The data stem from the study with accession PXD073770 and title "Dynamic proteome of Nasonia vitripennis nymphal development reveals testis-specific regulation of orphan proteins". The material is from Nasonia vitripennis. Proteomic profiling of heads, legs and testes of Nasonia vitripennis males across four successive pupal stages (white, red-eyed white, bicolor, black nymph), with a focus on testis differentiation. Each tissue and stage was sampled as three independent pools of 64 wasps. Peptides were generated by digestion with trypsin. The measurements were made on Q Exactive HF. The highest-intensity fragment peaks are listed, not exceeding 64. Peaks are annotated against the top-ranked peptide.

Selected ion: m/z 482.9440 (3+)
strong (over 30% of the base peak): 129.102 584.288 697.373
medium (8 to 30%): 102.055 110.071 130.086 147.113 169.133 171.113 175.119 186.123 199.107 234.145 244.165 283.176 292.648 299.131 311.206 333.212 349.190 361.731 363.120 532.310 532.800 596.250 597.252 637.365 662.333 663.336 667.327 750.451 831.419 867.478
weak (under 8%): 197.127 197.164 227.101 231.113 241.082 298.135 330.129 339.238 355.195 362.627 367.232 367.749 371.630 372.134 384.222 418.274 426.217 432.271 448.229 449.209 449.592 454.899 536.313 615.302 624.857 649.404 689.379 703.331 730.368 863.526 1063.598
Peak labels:
y1 +R 175.119
y3 +NH 426.217
y5 +TG 584.288
y5²⁺ 292.648
y6 +L 697.373
y6²⁺ 349.190
y8 +GI 867.478
y10 +PV 1063.598
y12²⁺ +GK 624.857
b2 +TP 199.107
b4 +GK 384.222
b7 +PVG 637.365
b8 +I 750.451
b9 +L 863.526
b9²⁺ 432.271
a2 171.113
int PV-CO 169.133
int GK 186.123
int PV 197.127
int PGK 283.176
int PVGI 367.232
H immonium 110.071
Top candidate: TPGKPVGILTGNHR
Probability: 99%
Modifications: none | Formula: C63H107N21O18 | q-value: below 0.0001 | Stretches of unproven order: T1-P2, G3-K4, P5-V6, T10-G11, N12-H13